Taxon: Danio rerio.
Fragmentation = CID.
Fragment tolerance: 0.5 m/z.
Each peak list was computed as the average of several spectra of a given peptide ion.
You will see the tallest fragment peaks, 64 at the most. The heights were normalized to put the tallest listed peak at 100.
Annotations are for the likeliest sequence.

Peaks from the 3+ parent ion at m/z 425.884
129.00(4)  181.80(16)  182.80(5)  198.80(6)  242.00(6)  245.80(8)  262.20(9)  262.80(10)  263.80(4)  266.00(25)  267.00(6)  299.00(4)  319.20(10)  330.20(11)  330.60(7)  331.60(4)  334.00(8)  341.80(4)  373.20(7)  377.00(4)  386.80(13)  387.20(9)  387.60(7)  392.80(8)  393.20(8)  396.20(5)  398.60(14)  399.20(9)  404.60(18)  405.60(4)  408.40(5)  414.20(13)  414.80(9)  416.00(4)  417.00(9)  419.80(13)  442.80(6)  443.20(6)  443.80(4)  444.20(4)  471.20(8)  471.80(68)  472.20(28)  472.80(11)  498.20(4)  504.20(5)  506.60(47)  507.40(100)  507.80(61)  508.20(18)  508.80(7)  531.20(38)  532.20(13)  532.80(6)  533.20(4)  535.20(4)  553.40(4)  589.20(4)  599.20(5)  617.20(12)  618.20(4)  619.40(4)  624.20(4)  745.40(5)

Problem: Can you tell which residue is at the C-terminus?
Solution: Arginine, R.

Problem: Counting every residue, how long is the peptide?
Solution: The peptide has 12 residues.

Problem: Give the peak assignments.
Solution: 266.00 y5 2+; 319.20 y3; 330.20 y6 2+; 334.00 b3; 386.80 y7 2+; 419.80 p-H2O 3+; 443.20 y8 2+; 471.80 y9 2+; 504.20 b5; 507.40 y10 2+; 531.20 y5; 532.20 y5 13C; 617.20 b6; 618.20 b6 13C; 745.40 b7

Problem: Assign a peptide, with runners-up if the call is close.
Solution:
  DM[Oxidation]AGLLKPDSGR: 0.99

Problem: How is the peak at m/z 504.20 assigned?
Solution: The ion at m/z 504.20 is b5, corresponding to the first 5 residues (DMAGL), charge 1+.

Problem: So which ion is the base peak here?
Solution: Assignment for m/z 507.40: y10 2+, i.e. the last 10 residues (AGLLKPDSGR), charge 2+.

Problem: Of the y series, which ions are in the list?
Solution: y3, y5, y6, y7, y8, y9 and y10.

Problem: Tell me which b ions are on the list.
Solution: b3, b5, b6 and b7.